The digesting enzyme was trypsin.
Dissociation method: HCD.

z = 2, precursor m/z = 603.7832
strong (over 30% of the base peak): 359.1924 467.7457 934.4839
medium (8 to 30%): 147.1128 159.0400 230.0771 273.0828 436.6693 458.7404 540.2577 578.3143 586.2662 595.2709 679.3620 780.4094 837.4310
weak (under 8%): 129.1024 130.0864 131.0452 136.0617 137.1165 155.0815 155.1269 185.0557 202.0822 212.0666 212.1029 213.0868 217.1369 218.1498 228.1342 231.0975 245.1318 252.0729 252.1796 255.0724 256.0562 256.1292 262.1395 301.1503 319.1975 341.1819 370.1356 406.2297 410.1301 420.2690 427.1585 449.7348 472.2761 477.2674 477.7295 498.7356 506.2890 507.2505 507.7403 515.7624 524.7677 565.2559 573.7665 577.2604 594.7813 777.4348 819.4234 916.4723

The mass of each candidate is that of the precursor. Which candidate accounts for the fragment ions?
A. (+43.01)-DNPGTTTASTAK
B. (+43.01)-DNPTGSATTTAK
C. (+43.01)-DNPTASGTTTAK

A

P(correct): 99%
Peaks accounted for:
mz,ion
467.7457,y10^2
934.4839,y10
458.7404,y10-H2O^2
837.4310,y9
595.2709,precursor-NH3^2
679.3620,y7
578.3143,y6
273.0828,b2
147.1128,y1
780.4094,y8
159.0400,b1
477.2674,y5
406.2297,y4
524.7677,y11^2
256.1292,int PGT
129.1024,y1-H2O
155.0815,int PG
131.0452,a1
916.4723,y10-H2O
319.1975,y3
218.1498,y2
515.7624,y11-H2O^2
130.0864,y1-NH3
212.1029,int NP
256.0562,b2-NH3
410.1301,b4-NH3
370.1356,b3
594.7813,precursor-H2O^2
819.4234,y9-H2O
255.0724,b2-H2O
427.1585,b4